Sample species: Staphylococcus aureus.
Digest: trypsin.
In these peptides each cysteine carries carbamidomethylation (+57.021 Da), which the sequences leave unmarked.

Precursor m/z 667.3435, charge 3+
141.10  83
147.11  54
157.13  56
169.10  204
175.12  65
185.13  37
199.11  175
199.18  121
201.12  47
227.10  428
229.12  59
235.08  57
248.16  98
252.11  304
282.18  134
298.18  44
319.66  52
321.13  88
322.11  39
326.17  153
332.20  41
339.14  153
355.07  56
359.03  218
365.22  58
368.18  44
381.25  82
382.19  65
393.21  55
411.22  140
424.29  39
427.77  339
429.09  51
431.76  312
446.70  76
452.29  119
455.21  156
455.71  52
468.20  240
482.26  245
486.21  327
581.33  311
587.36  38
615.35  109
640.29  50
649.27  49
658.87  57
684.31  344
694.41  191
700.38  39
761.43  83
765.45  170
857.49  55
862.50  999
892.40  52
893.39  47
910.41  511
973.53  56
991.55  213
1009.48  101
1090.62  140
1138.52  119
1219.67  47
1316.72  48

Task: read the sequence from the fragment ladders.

The precursor at m/z 667.3435, charge 3+, has a neutral mass of 1999.009 Da.

Take water plus a proton (19.018) as the start and read the y series from the C-terminus:
y1 147.11: +128.09 = K
y2 248.16: +101.05 = T
y3 411.22: +163.06 = Y
y4 482.26: +71.04 = A
y5 581.33: +99.07 = V
y6 694.41: +113.08 = L/I
y7 765.45: +71.04 = A
y8 862.50: +97.05 = P
y9 991.55: +129.05 = E
y10 1090.62: +99.07 = V
y11 1219.67: +129.05 = E
y12 1316.72: +97.05 = P
Mass difference, last y ion to MH+: 683.30 = a gap, left open

The b-ion series, read from the N-terminus, with a start of 1.007 (one proton):
b2 252.11: +251.10 = a gap that could be H + N
b3 339.14: +87.03 = S
b4 486.21: +147.07 = F
b6 684.31: +198.10 = a gap that could be P + T
b8 910.41: +226.10 = a gap that could be E + P
b9 1009.48: +99.07 = V
b10 1138.52: +129.04 = E

Combined: <gap 251.10>SF<gap 198.10>PEVEPALVAYTK. These steps give only the mass of each gap. Each L may be isoleucine.

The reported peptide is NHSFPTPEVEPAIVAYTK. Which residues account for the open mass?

251.10 = NH (calculated 251.102)
198.10 = PT (calculated 198.100)
Peptide mass: 1999.005 Da (calculated).

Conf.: very strong
Fragment matches:
mz,ion
147.11,y1
248.16,y2
411.22,y3
482.26,y4
581.33,y5
694.41,y6
765.45,y7
862.50,y8
431.76,y8++
991.55,y9
1090.62,y10
1219.67,y11
1316.72,y12
658.87,y12++
252.11,b2
339.14,b3
486.21,b4
684.31,b6
910.41,b8
455.71,b8++
1009.48,b9
1138.52,b10
393.21,y3-H2O
973.53,y9-H2O
700.38,y13-H2O++
235.08,b2-NH3
321.13,b3-H2O
322.11,b3-NH3
468.20,b4-H2O
892.40,b8-H2O
446.70,b8-H2O++
141.10,int PA-CO
157.13,int AI-CO
169.10,int PA
185.13,int AI
199.11,int PT
201.12,int EV-CO
227.10,int PE
229.12,int EV
282.18,int PAI
326.17,int PEV
381.25,int PAIV
452.29,int PAIVA
455.21,int PEVE
615.35,int PAIVAY